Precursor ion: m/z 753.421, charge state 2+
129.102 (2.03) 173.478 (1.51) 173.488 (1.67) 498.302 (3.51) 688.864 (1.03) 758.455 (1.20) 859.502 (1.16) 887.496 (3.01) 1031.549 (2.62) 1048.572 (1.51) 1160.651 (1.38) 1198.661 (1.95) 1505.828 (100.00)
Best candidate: RLIDFLESGKTNL [highly likely]
PTMs: none | Calculated mass: 1504.8249 Da | Share of listed intensity explained: 91% | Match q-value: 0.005 | Organism: Homo sapiens | Precursor neutral mass: 1504.827 Da | Residues whose order the peaks leave open: R1-D4, F5-L6, S8-G9, K10-L13
Assigned peaks: 1505.83: precursor, 498.30: b_4, 887.50: b_7, 1031.55: b_9, 758.46: b_6, 859.50: a_7

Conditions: Sample species: Homo sapiens. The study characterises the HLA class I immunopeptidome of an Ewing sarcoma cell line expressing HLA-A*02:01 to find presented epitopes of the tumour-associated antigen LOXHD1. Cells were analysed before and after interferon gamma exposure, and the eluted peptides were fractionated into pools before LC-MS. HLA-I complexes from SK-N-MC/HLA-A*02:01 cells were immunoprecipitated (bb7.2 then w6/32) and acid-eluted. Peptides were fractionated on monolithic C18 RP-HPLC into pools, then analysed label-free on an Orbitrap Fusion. Sample conditions: run type: fraction series; strain: SK-N-MC expressing HLA-A*02:01; material: cells; health: Ewing sarcoma; treatment: untreated; extract: HLA class I peptides (bb7.2 immunoprecipitation); fraction: 1. The samples were not digested with a protease. The data come from Orbitrap Fusion.